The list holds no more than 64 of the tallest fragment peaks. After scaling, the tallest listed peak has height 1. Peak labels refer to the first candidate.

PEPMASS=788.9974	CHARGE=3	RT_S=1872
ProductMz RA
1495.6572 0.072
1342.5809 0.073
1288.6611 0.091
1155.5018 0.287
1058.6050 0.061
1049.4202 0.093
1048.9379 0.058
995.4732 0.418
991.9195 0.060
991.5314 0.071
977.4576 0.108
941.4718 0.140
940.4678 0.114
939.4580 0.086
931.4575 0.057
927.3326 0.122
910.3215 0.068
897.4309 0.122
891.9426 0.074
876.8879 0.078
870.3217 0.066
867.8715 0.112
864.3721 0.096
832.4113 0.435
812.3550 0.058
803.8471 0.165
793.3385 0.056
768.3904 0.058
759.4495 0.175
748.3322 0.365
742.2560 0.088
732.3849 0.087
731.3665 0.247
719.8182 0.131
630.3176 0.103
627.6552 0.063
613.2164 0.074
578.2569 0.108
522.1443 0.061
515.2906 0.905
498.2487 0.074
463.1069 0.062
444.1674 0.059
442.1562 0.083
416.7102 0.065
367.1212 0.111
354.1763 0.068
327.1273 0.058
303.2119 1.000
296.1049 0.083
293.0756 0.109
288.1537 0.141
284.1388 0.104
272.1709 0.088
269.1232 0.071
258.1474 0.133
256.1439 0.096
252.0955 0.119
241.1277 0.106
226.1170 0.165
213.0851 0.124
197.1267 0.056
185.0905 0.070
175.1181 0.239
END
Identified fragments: y1 at 175.1181, y2 at 303.2119, y4 at 515.2906, y4++ at 258.1474, y5 at 630.3176, y6 at 731.3665, y7 at 832.4113, y7++ at 416.7102, y8 at 995.4732, y9 at 1155.5018, y9++ at 578.2569, y11++ at 719.8182, y12 at 1495.6572, y12++ at 748.3322, y13++ at 812.3550, y14++ at 876.8879, y17++ at 1048.9379, b2 at 269.1232, b5 at 613.2164, b6 at 742.2560, b7 at 870.3217, b8 at 927.3326, y8-H2O at 977.4576, y13-NH3++ at 803.8471, y14-H2O++ at 867.8715, b2-NH3 at 252.0955, b3-NH3 at 367.1212, b8-NH3 at 910.3215, a2 at 241.1277, int PD-CO at 185.0905, int PD at 213.0851, int PW-CO at 256.1439, int PW at 284.1388, int PDN at 327.1273, int PDND at 442.1562, int PWC(cam) at 444.1674
Assignment: (cam)-NPDNDEQGPWC(cam)YTTDPDKR (tentative, 60%)

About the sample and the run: Proteins were subjected to digestion with trypsin. The fragmentation method was HCD, and the measurements were made on Q Exactive.